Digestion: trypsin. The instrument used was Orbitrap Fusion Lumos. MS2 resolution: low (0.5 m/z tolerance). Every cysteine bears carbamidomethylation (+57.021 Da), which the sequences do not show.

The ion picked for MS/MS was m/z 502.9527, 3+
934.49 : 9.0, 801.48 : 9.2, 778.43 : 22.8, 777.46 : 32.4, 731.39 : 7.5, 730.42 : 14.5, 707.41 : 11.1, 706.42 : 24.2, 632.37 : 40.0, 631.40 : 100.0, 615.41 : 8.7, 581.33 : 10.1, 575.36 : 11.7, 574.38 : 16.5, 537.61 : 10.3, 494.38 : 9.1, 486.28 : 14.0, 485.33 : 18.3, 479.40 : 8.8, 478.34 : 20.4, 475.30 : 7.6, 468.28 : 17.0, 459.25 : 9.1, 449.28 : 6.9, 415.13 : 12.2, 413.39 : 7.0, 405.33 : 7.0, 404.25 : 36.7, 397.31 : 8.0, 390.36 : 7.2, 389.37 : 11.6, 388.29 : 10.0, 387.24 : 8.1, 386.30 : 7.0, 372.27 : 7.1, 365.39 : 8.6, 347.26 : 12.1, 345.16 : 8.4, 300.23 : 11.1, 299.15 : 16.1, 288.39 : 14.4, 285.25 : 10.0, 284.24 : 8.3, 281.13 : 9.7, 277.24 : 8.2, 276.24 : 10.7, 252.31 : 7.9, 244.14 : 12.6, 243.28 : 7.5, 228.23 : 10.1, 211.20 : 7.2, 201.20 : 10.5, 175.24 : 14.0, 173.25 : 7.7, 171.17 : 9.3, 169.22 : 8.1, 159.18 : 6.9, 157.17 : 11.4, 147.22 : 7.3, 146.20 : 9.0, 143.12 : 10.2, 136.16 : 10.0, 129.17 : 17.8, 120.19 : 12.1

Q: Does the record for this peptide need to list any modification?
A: No, nothing to report.

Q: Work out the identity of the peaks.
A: 175.24 y_1+ +R; 276.24 y_2+ +T; 404.25 y_3+ +Q; 252.31 y_4++ +V; 574.38 y_5+ +A; 631.40 y_6+ +G; 730.42 y_7+ +V; 801.48 y_8+ +A; 211.20 b_2+ +LP; 478.34 b_5+ +VPA; 706.42 b_7+ +PM; 777.46 b_8+ +A; 157.17 y_1-H2O+; 386.30 y_3-H2O+; 387.24 y_3-NH3+; 485.33 y_4-H2O+; 389.37 b_8++ or b_4-H2O+; 405.33 y_3+ M+1; 479.40 b_5+ M+1; 632.37 y_6+ M+1; 707.41 b_7+ M+1; 731.39 y_7+ M+1

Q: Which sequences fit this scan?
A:
1. LPVPAPMAVGAVQTR 0.99

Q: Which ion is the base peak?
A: m/z 631.40 is identified as y_6+, representing the last 6 residues (GAVQTR), charge 1+.

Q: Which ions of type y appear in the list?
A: y1, y2, y3, y4, y5, y6, y7 and y8.

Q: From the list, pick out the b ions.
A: b2, b5, b7 and b8.